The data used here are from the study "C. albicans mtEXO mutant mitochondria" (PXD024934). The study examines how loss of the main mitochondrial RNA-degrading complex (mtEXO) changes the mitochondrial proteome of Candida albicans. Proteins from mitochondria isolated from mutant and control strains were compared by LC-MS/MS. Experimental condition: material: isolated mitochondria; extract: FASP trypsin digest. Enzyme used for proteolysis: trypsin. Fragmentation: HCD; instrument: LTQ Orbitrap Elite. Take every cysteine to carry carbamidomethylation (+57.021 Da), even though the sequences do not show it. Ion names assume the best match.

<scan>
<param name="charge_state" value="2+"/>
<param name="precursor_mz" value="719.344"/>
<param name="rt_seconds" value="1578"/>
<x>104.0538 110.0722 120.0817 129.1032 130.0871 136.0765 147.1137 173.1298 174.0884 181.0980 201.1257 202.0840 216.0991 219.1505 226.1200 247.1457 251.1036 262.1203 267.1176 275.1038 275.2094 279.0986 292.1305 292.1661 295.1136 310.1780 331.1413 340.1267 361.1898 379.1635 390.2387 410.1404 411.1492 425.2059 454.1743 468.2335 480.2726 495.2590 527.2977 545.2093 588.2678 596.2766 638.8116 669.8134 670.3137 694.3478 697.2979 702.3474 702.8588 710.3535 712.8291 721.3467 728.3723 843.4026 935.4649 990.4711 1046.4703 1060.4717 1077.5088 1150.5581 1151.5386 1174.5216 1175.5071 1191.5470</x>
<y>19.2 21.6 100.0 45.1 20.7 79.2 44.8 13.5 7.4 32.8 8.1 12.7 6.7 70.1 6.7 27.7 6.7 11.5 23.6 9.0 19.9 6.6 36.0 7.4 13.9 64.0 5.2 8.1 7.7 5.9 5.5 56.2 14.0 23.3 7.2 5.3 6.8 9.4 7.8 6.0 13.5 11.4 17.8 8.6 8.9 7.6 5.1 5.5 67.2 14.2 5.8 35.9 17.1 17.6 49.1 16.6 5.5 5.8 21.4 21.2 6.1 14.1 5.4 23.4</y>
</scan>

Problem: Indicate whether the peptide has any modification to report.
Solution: No, nothing to report.

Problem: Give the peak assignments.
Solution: 147.1137 -> y1; 275.2094 -> y2; 390.2387 -> y3; 527.2977 -> y4; 728.3723 -> y6; 843.4026 -> y7; 990.4711 -> y8; 1077.5088 -> y9; 1191.5470 -> y10; 596.2766 -> y10²⁺; 669.8134 -> y11²⁺; 247.1457 -> b2; 361.1898 -> b3; 129.1032 -> y1-H2O; 130.0871 -> y1-NH3; 1060.4717 -> y9-NH3; 1174.5216 -> y10-NH3; 219.1505 -> a2; 454.1743 -> DSNH internal; 110.0722 -> immonium H; 120.0817 -> immonium F; 670.3137 -> y11²⁺ isotope

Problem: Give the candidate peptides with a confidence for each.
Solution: VFNSFDSNHDKK
Conf.: 99%
Next best: nothing close

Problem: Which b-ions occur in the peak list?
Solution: b2 and b3.